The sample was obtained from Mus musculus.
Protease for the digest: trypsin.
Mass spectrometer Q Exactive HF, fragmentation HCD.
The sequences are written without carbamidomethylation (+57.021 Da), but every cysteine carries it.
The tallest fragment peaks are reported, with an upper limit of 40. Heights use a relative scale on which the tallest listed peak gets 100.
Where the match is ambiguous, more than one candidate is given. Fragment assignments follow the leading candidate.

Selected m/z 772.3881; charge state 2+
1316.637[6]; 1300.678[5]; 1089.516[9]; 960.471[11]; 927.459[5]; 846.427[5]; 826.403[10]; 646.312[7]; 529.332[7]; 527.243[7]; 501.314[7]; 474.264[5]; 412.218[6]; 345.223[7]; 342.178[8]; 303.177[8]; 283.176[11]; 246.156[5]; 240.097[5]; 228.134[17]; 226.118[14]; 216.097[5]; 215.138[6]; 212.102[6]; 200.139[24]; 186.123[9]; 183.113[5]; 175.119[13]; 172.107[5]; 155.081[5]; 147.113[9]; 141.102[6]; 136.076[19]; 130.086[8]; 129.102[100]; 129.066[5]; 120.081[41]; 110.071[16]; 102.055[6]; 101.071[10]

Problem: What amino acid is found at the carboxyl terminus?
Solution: Arginine, symbol R.

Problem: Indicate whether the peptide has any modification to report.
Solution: None to report.

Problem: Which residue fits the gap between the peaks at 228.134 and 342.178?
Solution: That is a gap of 114.044, so it matches asparagine (N) (residue mass 114.043).

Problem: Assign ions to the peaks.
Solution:
  175.119 y1 +R
  246.156 y2 +A
  474.264 y4 +VE
  646.312 y6 +GD
  846.427 y8 +SL
  960.471 y9 +N
  1089.516 y10 +E
  1316.637 y12 +NL
  228.134 b2 +NI
  342.178 b3 +N
  200.139 a2
  102.055 immonium E

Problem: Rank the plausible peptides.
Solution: NINLENSLGDVEAR
How sure: almost certain, 99%

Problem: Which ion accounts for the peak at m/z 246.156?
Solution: The peak at m/z 246.156 belongs to y2, i.e. the last 2 residues (AR), charge 1+.